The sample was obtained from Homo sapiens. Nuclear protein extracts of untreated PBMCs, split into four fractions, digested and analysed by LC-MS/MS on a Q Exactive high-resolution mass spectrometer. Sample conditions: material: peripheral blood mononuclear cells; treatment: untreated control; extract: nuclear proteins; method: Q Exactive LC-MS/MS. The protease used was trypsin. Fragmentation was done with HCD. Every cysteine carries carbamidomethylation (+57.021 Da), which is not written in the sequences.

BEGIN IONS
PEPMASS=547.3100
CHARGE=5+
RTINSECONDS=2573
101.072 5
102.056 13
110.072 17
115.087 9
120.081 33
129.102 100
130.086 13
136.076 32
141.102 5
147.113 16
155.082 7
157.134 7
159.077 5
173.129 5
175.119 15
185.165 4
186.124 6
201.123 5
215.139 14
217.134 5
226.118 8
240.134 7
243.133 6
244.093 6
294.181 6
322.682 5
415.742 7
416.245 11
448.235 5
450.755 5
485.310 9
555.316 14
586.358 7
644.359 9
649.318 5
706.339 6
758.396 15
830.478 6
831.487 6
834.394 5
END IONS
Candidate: VKLEGKELEEYLEKEKLKKEAAK
Chance of being right: 0.60
Competing matches: -
Precursor neutral mass: 2731.514 Da
Annotated peaks: 129.10 is y1-H2O, 136.08 is Imm-Y, 147.11 is y1, 102.06 is Imm-E, 130.09 is y1-NH3, 201.12 is y2-NH3